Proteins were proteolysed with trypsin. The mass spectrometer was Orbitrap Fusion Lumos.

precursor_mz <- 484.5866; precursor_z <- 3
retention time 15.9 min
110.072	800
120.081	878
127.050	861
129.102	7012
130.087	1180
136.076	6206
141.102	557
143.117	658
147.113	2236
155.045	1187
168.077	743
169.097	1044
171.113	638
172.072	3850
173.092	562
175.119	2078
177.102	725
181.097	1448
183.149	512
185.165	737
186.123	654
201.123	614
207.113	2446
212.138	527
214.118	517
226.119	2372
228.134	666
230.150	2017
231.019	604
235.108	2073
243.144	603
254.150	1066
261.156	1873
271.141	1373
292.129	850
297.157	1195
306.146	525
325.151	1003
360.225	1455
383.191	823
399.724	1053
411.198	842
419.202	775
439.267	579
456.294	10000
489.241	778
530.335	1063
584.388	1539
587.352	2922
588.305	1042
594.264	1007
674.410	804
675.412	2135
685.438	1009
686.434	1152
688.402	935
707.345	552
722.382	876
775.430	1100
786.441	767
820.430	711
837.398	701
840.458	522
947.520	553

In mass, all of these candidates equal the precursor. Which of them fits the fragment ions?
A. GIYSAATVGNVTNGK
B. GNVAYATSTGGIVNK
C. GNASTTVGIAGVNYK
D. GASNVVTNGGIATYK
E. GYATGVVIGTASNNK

Answer: B, GNVAYATSTGGIVNK. Totals of matched b and y ions: 3 for A, 10 for B, 2 for C, 1 for D and 3 for E.

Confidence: secure, 99%
Fragment matches: 129.102 (y1-18) | 130.087 (y1-17) | 136.076 (immonium Y) | 147.113 (y1) | 155.045 (b2-17) | 172.072 (b2) | 228.134 (internal GGI) | 243.144 (a3) | 261.156 (y2) | 271.141 (b3) | 306.146 (internal AYA) | 325.151 (b4-17) | 360.225 (y3) | 530.335 (y5) | 587.352 (y6) | 688.402 (y7) | 775.430 (y8) | 947.520 (y10)